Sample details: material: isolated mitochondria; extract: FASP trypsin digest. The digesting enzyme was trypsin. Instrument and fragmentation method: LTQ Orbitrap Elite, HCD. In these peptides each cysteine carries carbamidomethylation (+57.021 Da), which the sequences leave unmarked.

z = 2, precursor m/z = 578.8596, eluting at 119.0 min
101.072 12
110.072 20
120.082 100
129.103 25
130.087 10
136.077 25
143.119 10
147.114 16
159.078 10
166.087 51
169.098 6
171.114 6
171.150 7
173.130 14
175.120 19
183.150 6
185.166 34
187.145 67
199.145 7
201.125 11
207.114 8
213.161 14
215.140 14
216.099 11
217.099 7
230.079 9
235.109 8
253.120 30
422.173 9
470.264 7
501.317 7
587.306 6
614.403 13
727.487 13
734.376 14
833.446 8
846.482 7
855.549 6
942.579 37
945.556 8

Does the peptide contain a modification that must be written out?
No.

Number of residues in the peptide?
Peptide length = 10 residues.

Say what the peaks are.
175.120 is y1 +R; 501.317 is y4 +NVI; 614.403 is y5 +L; 727.487 is y6 +L; 855.549 is y7 +Q; 942.579 is y8 +S; 215.140 is b2 +TI; 187.145 is a2; 101.072 is immonium Q

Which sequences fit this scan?
TISQLLNVIR
Probability correct: 0.99